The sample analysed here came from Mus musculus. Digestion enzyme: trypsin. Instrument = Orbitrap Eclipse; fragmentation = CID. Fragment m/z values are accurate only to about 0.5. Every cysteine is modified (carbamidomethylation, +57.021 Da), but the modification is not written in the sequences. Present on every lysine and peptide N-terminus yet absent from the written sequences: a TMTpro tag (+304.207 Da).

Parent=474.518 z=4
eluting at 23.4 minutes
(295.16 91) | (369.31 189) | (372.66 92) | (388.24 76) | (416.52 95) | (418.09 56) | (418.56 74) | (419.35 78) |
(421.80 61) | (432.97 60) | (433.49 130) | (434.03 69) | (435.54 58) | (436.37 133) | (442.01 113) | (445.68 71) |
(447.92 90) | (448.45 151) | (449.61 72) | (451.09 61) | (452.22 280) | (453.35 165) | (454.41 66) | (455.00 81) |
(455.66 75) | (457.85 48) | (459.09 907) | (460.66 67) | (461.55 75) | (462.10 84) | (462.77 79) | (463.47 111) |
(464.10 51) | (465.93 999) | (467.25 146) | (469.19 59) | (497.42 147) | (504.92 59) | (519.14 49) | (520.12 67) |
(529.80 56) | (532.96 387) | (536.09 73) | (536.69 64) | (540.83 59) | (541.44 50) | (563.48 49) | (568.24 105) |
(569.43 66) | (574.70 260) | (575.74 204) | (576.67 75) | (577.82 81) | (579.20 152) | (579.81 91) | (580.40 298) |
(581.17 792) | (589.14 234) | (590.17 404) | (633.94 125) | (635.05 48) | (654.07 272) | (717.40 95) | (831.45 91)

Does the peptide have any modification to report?
No modification to report.

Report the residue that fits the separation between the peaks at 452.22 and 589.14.
Spacing 136.92 -> histidine (H), residue mass 137.06.

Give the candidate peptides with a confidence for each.
KQQANQHNYR (confidence 0.99)

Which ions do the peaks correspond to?
295.16 y4^2+, 369.31 b1^2+, 416.52 y6^2+, 433.49 b2^2+, 452.22 y3, 497.42 b3^2+, 532.96 b4^2+, 579.81 y9^2+, 589.14 y4, 590.17 b5^2+, 654.07 b6^2+, 717.40 y5, 831.45 y6